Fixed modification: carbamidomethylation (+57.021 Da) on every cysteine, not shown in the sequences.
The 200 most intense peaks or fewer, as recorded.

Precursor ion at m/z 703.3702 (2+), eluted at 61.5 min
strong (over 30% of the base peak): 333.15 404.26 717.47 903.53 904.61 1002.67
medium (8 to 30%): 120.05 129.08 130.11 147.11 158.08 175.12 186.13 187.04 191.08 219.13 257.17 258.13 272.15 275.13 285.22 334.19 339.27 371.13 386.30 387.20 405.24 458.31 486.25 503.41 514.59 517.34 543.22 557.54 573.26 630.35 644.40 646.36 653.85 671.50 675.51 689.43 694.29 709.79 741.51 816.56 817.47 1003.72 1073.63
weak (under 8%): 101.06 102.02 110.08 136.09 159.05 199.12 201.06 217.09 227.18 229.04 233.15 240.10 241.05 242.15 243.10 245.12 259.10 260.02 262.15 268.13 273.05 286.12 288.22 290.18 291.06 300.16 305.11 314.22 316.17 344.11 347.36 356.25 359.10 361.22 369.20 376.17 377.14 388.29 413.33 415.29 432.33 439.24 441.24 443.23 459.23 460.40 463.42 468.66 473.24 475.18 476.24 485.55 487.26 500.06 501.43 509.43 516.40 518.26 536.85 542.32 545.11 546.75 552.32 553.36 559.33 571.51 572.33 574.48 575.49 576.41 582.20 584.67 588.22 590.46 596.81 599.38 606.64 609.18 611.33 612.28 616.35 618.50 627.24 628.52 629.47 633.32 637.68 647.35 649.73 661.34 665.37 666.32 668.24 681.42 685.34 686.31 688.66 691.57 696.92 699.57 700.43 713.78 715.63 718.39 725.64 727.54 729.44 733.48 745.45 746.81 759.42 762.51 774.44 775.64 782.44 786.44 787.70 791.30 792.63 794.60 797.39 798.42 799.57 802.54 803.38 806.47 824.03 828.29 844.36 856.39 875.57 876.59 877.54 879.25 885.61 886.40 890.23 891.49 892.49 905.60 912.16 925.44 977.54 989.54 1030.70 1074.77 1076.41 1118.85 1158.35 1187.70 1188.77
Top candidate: AFNAVSVAELEQK, probability 99%
Modifications: none; Molecular formula: C62H100N16O21; Calculated monoisotopic mass: 1404.7249 Da; Intensity explained: 40%; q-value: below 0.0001
Marked peaks: F immonium at 120.05 | y1-H2O+ at 129.08 | y1+ at 147.11 | a2+ at 191.08 | b2+ at 219.13 | y2-H2O+ at 257.17 | y2+ at 275.13 | b3-NH3+ at 316.17 | b3+ at 333.15 | b4-H2O+ or y3-H2O+ at 386.30 | b4-NH3+ or y3-NH3+ at 387.20 | y3+ or b4+ at 404.26 | b5-NH3+ at 486.25 | b5-NH3+ 13C at 487.26 | b5+ at 503.41 | y4+ at 517.34 | y4+ 13C at 518.26 | b6-NH3+ at 573.26 | y5+ at 646.36 | y5+ 13C at 647.35 | b7+ at 689.43 | prec-H2O++ at 694.29 | y6+ at 717.47 | y6+ 13C at 718.39 | y7+ at 816.56 | y7+ 13C at 817.47 | y8+ at 903.53 | y8+ 13C at 904.61 | y9+ at 1002.67 | y9+ 13C at 1003.72 | y10+ at 1073.63 | y10+ 13C at 1074.77 | y11+ at 1187.70

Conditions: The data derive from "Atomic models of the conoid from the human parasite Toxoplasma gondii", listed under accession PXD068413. The sample was sourced from Toxoplasma gondii. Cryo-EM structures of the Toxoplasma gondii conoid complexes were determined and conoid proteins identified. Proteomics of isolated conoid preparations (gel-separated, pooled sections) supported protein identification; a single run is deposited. Proteins were digested with trypsin. Acquisition was done on Orbitrap Eclipse. The fragment scans are low resolution (about ±0.5 m/z).